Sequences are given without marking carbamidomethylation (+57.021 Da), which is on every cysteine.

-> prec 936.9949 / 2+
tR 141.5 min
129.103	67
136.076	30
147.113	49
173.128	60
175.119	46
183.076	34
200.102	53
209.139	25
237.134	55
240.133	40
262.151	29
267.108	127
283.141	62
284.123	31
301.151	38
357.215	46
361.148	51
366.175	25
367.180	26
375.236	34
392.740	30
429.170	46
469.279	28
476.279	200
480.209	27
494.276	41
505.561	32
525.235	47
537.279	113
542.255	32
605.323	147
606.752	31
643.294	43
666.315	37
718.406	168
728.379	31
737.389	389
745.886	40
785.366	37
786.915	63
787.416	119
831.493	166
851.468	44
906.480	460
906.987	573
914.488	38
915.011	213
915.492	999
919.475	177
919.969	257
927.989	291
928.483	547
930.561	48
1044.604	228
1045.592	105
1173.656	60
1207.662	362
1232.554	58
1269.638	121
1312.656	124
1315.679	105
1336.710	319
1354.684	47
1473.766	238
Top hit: [+43.0058]-EKVHEYNVLLETLSR
Estimated probability: 99%
PTMs: carbamylation on the N-terminus
Elemental formula: C82H133N23O27
Theoretical neutral mass: 1871.9741 Da
Intensity explained: 48%
Cleavages seen: 13 of 14
Taxon: Homo sapiens
Observed mass: 1871.975 Da
Order taken from the database: E1-K2
Explained peaks: 136.076 = imm(Y) | 175.119 = y1 | 209.139 = internal VH-CO | 237.134 = internal VH | 262.151 = y2 | 267.108 = internal HE | 283.141 = b2-H2O | 284.123 = b2-NH3 | 301.151 = b2 | 366.175 = internal VHE | 375.236 = y3 | 476.279 = y4 | 537.279 = b4 | 605.323 = y5 | 666.315 = b5 | 718.406 = y6 | 728.379 = y12-H2O 2+ | 737.389 = y12 2+ | 786.915 = y13 2+ | 787.416 = y13 2+ isotope | 831.493 = y7 | 927.989 = prec-H2O 2+ | 928.483 = prec-NH3 2+ | 930.561 = y8 | 1044.604 = y9 | 1207.662 = y10 | 1336.710 = y11 | 1473.766 = y12

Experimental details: Sampled organism(s): Homo sapiens. Conditions of this sample: strain: LoVo. Proteolysis was carried out with trypsin. Tandem mass spectra were obtained by HCD.